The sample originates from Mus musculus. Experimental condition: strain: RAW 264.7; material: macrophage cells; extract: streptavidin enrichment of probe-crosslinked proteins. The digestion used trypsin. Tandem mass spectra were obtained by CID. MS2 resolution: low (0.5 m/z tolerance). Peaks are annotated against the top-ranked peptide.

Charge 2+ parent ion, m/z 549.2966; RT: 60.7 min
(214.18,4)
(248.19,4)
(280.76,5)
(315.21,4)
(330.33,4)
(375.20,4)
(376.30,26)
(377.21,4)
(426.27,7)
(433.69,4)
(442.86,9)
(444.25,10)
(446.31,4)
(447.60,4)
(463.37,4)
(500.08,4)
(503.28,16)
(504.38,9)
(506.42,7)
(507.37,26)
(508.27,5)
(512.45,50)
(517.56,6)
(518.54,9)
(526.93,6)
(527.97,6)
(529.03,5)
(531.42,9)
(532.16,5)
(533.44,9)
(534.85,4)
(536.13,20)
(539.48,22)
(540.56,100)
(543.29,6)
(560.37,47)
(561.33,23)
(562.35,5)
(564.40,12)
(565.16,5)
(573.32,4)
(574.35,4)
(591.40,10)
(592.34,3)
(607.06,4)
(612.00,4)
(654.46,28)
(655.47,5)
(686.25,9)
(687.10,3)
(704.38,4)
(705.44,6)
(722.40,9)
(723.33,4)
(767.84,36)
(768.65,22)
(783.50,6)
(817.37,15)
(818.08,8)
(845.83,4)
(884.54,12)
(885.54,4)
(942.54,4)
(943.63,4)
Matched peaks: 376.30 y1 +K(+229.16), 507.37 y2 +M, 654.46 y3 +F, 783.50 y4 +E, 884.54 y5 +T, 442.86 y5^2+, 214.18 b2 +VN, 315.21 b3 +T, 444.25 b4 +E, 591.40 b5 +F, 722.40 b6 +M, 426.27 b4-H2O, 573.32 b5-H2O, 704.38 b6-H2O, 705.44 b6-NH3, 540.56 parent-H2O^2+, 377.21 y1 isotope, 508.27 y2 isotope, 592.34 b5 isotope, 655.47 y3 isotope, 723.33 b6 isotope, 885.54 y5 isotope
Candidate: VNTEFMK(+229.16) 0.99